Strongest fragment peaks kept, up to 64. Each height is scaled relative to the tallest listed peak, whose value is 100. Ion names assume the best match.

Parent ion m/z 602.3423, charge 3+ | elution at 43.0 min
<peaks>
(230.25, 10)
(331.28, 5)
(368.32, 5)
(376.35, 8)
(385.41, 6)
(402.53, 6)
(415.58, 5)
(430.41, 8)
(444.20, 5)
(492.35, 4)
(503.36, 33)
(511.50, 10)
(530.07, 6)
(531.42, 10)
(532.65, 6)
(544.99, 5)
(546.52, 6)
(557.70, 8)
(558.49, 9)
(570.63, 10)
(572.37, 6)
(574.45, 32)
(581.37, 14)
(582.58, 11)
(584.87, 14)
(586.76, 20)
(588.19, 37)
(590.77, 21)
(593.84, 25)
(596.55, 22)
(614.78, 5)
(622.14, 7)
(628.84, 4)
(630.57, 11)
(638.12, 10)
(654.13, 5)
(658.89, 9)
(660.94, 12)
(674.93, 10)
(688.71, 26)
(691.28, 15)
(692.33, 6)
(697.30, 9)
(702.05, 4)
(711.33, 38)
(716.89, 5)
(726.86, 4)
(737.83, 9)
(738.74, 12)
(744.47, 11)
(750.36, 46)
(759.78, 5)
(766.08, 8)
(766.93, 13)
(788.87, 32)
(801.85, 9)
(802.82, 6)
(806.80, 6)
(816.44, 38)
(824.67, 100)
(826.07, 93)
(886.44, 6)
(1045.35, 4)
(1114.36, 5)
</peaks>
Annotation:
385.41	y(3)
886.44	y(6)
638.12	y(9)(2+)
688.71	y(10)(2+)
737.83	y(11)(2+)
331.28	b(1)
430.41	b(2)
531.42	b(3)
691.28	b(4)
711.33	b(9)(2+)
816.44	b(11)(2+)
368.32	y(3)-NH3
750.36	b(10)-H2O(2+)
503.36	a(3)
596.55	prec-H2O(3+)
692.33	b(4) 13C
Interpretation: (tmt)-TVTC(cam)PMSGK(tmt)PLR
Conf.: near certain
Modifications: a TMT 6/10/11-plex tag on the N-terminus, carbamidomethylation on C4 and a TMT 6/10/11-plex tag on K9; Elemental formula: C72[13C]8H139N19[15N]2O21S2; Theoretical neutral mass: 1804.0105 Da; Matched intensity: 30%; Bond coverage: 7 of 11; From protein: Nitric oxide synthase-interacting protein (NOSIP, Q9Y314); Precursor neutral mass: 1804.005 Da; Order not fixed by the main ion series: P5-M6, S7-K9, P10-L11

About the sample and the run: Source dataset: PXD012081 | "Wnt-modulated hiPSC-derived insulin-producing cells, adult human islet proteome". The sample analysed here came from Homo sapiens. The sample: run type: fraction series; material: hiPSC-derived pancreatic endocrine cells and adult pancreatic islets (mixed in TMT pool); extract: basic pH reversed-phase peptide fraction. Protease: trypsin. Peptides were fragmented with CID and the spectra were recorded on Orbitrap Fusion. The fragment scans are low resolution (about ±0.5 m/z).